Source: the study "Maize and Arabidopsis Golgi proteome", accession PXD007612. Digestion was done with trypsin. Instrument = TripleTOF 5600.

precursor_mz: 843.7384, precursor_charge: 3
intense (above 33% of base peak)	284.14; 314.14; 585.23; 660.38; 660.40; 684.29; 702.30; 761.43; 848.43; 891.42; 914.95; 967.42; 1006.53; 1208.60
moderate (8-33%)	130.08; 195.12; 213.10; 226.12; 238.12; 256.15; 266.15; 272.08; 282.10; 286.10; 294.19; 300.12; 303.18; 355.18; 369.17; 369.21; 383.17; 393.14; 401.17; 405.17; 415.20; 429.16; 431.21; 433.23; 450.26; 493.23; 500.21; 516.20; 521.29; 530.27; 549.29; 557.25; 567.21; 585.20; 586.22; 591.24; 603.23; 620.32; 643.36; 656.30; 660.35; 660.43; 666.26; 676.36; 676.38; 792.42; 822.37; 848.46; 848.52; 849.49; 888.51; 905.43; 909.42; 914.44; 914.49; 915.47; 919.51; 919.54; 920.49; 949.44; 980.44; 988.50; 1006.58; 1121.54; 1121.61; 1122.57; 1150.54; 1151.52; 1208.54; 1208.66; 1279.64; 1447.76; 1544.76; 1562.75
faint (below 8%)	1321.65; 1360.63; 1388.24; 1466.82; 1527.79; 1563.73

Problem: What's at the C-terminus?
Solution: Arginine, R.

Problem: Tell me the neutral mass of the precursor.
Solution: 2528.193 Da, the result of (m/z minus 1.00728) times 3.

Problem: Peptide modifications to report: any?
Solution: None.

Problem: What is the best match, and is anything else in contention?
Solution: DPSESSVPPAPWASDSASTPLFQR
Probability correct: 99%

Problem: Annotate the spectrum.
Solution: b_7-H2O (684.29) | b_7 (702.30) | y_5 (660.38) | y_11 (1208.60) | y_9 (1006.53) | y_6 (761.43) | b_10 (967.42) | y_17²⁺ 13C (914.95) | internal PSE (314.14) | y_12 (1279.64) | b_4 (429.16) | internal PWASD (557.25) | y_8 (919.51) | y_7 (848.46) | internal PPAPWA (620.32) | b_3 (300.12) | y_17²⁺ (914.44) | internal APW (355.18) | y_2 (303.18) | a_4 (401.17) | b_5 (516.20) | y_10 (1121.54) | internal PPAPW (549.29) | y_3 (450.26) | y_14-H2O (1544.76) | y_5-NH3 (643.36) | b_6 (603.23) | y_22-NH3²⁺ (1150.54) | b_3-H2O (282.10) | b_6-H2O (585.20) | y_9-H2O (988.50) | b_10-H2O (949.44) | internal VPP (294.19) | internal PPA (266.15) | y_3-NH3 (433.23) | y_17-H2O²⁺ (905.43) | y_14 (1562.75) | y_13-H2O (1447.76) | b_13 (1321.65)

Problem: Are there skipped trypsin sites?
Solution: There are none.